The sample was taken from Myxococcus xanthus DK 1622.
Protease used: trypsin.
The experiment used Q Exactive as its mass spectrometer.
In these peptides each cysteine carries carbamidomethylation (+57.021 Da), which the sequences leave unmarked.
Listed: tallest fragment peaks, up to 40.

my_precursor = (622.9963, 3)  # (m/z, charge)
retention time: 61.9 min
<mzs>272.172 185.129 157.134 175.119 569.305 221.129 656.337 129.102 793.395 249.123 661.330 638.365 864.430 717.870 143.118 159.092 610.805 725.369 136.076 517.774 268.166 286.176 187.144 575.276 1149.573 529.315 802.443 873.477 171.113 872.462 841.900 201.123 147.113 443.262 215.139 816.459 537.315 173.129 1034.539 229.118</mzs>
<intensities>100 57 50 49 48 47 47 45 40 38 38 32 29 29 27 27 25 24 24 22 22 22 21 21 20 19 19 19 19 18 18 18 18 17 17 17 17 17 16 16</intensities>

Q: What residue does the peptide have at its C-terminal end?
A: R = arginine.

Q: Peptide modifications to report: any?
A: The answer is yes: deamidation on N8.

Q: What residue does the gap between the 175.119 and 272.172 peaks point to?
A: Measured gap 97.053 versus residue mass 97.053: a match to proline (P).

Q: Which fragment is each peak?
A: {"y1+": 175.119, "y2+": 272.172, "y5+": 569.305, "y6+": 656.337, "y7+": 793.395, "y8+": 864.430, "y10+": 1034.539, "y10++": 517.774, "y11+": 1149.573, "y12++": 610.805, "y13++": 661.330, "y14++": 717.870, "b2+": 185.129, "b3+": 286.176, "b3-H2O+": 268.166, "b15-NH3++": 725.369, "a2+": 157.134, "int(GL-CO)": 143.118, "int(GL)": 171.113, "int(LT-CO)": 187.144, "int(LT)": 215.139, "int(TF-CO)": 221.129, "int(TF)": 249.123}

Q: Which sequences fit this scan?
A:
1. IATFLTAN[+0.9840]GLAHSPAEPR, very strong